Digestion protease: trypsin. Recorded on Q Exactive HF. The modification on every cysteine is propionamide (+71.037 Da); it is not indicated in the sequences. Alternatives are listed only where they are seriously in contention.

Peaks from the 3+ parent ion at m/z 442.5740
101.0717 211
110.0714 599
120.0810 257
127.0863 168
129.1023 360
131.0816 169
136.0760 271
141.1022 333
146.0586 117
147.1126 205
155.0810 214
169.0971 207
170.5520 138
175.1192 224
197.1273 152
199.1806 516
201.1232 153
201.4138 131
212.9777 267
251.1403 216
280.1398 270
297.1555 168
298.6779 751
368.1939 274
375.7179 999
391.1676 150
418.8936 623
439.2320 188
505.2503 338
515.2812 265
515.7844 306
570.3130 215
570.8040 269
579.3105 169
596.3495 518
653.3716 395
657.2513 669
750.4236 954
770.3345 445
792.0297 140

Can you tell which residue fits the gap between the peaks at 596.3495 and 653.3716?
Observed 57.0221, residue mass 57.0215, matched to glycine (G).

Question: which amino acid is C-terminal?
R (arginine).

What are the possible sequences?
1. APQAAHPGPGGLPR: 99%

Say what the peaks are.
{"y1+": 175.1192, "y6+": 596.3495, "y6++": 298.6779, "y7+": 653.3716, "y8+": 750.4236, "y8++": 375.7179, "y11++": 515.2812, "y12++": 579.3105, "y13+++": 418.8936, "b2+": 169.0971, "b3+": 297.1555, "b4+": 368.1939, "b5+": 439.2320, "y12-NH3++": 570.8040, "a2+": 141.1022, "int. PG-CO": 127.0863, "int. PG": 155.0810, "int. AAH": 280.1398, "int. PQAAH": 505.2503, "imm Q": 101.0717, "imm H": 110.0714, "y11++ iso1": 515.7844}